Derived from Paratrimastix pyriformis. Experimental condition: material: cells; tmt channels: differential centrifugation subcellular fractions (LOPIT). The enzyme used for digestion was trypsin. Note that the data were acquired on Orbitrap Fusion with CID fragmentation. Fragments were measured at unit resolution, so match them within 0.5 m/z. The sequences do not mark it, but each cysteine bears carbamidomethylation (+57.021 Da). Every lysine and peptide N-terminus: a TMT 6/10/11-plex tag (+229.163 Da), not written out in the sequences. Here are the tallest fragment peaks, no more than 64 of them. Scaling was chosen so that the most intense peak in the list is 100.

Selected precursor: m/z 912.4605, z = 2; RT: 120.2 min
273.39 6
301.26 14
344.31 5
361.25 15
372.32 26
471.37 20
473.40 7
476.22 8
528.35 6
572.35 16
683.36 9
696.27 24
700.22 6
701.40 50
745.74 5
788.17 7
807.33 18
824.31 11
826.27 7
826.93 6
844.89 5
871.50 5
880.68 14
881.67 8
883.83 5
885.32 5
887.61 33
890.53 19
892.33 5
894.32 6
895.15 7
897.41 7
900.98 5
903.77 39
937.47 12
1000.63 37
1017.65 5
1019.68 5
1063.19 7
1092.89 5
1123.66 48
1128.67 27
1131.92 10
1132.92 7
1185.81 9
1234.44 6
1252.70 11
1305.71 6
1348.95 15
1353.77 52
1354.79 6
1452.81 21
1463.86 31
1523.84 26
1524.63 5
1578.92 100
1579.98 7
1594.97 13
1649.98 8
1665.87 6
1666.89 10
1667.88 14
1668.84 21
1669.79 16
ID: AAVTEWLQGYDDAR
ID confidence: 0.99
PTMs: only the fixed ones | Calculated mass: 1822.9053 Da | Bond coverage: 13 of 13 | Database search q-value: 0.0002 | Protein match: Pyruvate:ferredoxin oxidoreductase (PAPYR_12211, A0ABQ8U3W5) | Location: 1633-1646 | Measured neutral mass: 1822.906 Da | Stretches of unproven order: none
Explained peaks: 361.25: y3, 476.22: y4, 696.27: y6, 824.31: y7, 937.47: y8, 1123.66: y9, 1252.70: y10, 1353.77: y11, 1452.81: y12, 1523.84: y13, 301.26: b1, 372.32: b2, 471.37: b3, 572.35: b4, 701.40: b5, 887.61: b6, 1000.63: b7, 1128.67: b8, 1185.81: b9, 1348.95: b10, 1463.86: b11, 1578.92: b12, 1649.98: b13, 807.33: y7-NH3, 683.36: b5-H2O, 273.39: a1, 903.77: precursor-H2O 2+, 1354.79: y11 isotope, 1579.98: b12 isotope